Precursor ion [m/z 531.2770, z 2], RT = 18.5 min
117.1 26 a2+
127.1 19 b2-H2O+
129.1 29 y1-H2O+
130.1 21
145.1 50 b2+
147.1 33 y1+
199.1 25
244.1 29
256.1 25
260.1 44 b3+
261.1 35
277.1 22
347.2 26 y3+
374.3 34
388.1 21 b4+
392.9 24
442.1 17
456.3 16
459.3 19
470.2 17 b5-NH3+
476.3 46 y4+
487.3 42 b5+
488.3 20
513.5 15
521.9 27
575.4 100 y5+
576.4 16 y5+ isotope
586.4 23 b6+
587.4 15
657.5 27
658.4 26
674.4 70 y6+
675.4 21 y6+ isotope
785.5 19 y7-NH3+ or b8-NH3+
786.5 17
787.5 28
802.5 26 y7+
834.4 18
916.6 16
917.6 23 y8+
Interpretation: SGDQVVESLK
Est. probability: 99%
Mods: none
Mass error: -0.6 ppm
Explained intensity: 58%
Cleavages seen: 7 of 9
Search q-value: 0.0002
Order taken from the database: S1-G2, S8-L9

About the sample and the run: Experimental condition: organism: Ruminiclostridium cellulolyticum + Desulfovibrio vulgaris + Methanospirillum hungatei + Methanosaeta concilii; strain: H10 + Hildenborough + JF-1 + GP6; material: cells (quad-culture cell pellet); medium: modified VM medium with 10 g/L cellulose. Digest: trypsin. Run on LTQ Orbitrap Elite, fragmented with HCD. Low-resolution MS/MS; allow 0.5 m/z on fragment masses.